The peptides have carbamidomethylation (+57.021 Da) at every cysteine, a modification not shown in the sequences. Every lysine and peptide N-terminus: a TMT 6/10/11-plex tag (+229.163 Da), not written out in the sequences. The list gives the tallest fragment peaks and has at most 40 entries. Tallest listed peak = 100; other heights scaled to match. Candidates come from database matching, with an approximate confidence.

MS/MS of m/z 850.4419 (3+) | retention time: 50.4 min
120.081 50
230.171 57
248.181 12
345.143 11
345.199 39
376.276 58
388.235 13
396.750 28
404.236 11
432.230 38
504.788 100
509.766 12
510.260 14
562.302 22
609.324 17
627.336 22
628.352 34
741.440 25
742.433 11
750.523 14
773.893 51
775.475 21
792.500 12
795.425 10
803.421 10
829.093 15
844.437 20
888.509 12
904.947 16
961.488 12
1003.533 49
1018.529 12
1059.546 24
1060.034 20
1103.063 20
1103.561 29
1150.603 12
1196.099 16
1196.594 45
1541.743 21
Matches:
- DSPVLFDFFEDSEPYRK - near certain, 99%
Elemental formula: C113[13C]8H175N23[15N]2O35 | Monoisotopic mass: 2548.2892 Da | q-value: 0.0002 | Precursor neutral mass: 2548.304 Da | Stretches of unproven order: P3-V4, F9-E10, S12-E13, P14-R16
Fragment assignments: imm F = 120.08; tag ion = 230.17; b1 = 345.20; y1 = 376.28; y4-NH3++ = 388.24; y4++ = 396.75; a2 = 404.24; b2 = 432.23; y6++ = 504.79; y7++ = 562.30; b4 = 628.35; b5 = 741.44; y10++ = 773.89; y4-NH3 = 775.48; y4 = 792.50; p-H2O+++ = 844.44; b6 = 888.51; y12++ = 904.95; y13++ = 961.49; b7 = 1003.53; y15++ = 1059.55; y16++ = 1103.06; y16++ isotope = 1103.56; b8 = 1150.60; b11 = 1541.74

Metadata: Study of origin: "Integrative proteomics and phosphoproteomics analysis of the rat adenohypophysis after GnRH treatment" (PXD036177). The analysed material came from Rattus norvegicus. Sample details: material: adenohypophysis; multiplexed conditions: negative control and GnRH (gonadorelin) treated. Peptides were produced with trypsin as the protease. Instrument: Q Exactive HF (fragmentation by HCD).